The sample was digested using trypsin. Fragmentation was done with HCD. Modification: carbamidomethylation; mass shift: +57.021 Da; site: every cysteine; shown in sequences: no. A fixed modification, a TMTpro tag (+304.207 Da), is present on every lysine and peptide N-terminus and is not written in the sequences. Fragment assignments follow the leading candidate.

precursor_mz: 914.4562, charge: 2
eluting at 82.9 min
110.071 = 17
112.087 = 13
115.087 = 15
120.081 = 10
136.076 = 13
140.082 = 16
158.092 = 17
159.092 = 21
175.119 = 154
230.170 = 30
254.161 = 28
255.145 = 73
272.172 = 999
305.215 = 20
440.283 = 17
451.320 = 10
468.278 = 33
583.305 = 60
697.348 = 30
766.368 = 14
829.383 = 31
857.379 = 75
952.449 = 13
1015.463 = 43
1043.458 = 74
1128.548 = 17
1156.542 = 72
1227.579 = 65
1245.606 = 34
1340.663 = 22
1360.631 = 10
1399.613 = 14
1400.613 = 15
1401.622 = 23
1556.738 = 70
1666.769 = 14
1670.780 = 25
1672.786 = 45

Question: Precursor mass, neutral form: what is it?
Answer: M = (m/z − 1.00728) × 2 = 1826.898 Da.

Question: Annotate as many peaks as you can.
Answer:
175.119 → y1 +R
272.172 → y2 +P
1245.606 → y10
1360.631 → y11 +D
468.278 → b1 +Y
583.305 → b2 +D
697.348 → b3 +N
857.379 → b4 +C
1043.458 → b5 +W
1156.542 → b6 +L
1227.579 → b7 +A
1340.663 → b8 +L
1556.738 → b10 +TD
158.092 → y1-NH3
254.161 → y2-H2O
255.145 → y2-NH3
440.283 → a1
829.383 → a4
1015.463 → a5
1128.548 → a6
112.087 → R-NH3 immonium
136.076 → Y immonium
159.092 → W immonium
305.215 → cleaved tag

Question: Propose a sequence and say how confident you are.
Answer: YDNCWLALTDPR, near certain, 99%

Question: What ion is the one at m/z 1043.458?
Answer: The ion at m/z 1043.458 is b5, corresponding to the first 5 residues (YDNCW), charge 1+.

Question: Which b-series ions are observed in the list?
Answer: b1, b2, b3, b4, b5, b6, b7, b8 and b10.

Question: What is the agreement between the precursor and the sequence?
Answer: Using the theoretical m/z of 914.4546, one obtains an error of +1.8 ppm.